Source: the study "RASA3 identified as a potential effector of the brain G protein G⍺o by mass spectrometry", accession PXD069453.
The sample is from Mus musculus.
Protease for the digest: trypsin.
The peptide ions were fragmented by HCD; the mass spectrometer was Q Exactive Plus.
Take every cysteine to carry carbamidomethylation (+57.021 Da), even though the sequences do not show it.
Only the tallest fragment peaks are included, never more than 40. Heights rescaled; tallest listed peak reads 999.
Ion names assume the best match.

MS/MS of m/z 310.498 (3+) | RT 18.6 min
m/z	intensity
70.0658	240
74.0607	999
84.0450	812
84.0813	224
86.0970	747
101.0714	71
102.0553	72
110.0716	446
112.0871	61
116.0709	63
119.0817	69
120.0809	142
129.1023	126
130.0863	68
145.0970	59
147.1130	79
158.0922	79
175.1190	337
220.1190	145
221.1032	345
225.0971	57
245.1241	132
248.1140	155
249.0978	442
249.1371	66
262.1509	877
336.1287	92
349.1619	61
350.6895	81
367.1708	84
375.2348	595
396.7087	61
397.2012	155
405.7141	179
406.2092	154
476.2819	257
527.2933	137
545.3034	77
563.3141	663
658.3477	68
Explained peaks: y1 +R (175.1190), y2 +S (262.1509), y3 +L (375.2348), y4 +T (476.2819), y5 +S (563.3141), y6++ +H (350.6895), b3 +TQH (367.1708), y1-NH3 (158.0922), y2-NH3 (245.1241), y5-H2O (545.3034), y7-H2O++ (405.7141), y7-NH3++ (406.2092), b3-H2O (349.1619), a1 (74.0607), internal HS (225.0971), imm Q-NH3 (84.0450), imm L/I (86.0970), imm Q (101.0714), imm H (110.0716), imm R-NH3 (112.0871)
Leading candidate: TQHSTLSR (0.99)
Modified residues: none
Molecular formula: C37H64N14O14
Calculated monoisotopic mass: 928.4726 Da
Explained intensity: 71%
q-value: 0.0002
Neutral mass: 928.472 Da